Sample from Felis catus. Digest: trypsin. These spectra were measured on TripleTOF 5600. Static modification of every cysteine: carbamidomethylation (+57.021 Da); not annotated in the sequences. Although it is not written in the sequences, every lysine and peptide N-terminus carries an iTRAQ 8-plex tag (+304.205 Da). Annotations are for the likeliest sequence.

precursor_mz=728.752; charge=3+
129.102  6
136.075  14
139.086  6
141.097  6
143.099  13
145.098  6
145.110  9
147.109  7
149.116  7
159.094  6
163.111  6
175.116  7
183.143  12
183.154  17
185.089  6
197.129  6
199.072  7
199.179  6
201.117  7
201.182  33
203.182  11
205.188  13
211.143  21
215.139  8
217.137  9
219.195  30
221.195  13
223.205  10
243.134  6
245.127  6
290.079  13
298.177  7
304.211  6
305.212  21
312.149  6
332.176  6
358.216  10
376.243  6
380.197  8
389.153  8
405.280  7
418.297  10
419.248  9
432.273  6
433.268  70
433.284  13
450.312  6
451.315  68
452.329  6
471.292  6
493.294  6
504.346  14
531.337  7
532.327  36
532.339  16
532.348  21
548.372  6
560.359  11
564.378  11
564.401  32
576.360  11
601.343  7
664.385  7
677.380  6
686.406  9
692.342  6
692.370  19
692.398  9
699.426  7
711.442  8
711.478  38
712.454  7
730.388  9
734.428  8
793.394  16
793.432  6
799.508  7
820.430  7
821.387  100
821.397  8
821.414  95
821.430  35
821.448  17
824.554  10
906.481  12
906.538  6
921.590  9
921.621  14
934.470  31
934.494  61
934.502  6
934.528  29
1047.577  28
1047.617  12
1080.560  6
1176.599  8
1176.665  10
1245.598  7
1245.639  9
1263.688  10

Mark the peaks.
451.32  y1
564.40  y2
711.48  y3
824.55  y4
433.27  b1
532.34  b2
692.37  b3
821.41  b4
934.49  b5
1047.58  b6
1245.64  b8-18
405.28  a1
504.35  a2
298.18  internal-SPL
305.21  tag ion

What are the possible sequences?
QVCEIIESPLFLK
Assignment confidence: 99%

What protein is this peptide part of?
COP9 signalosome complex subunit 6 (COPS6, A0ABI7W8N2), residues 157 to 169.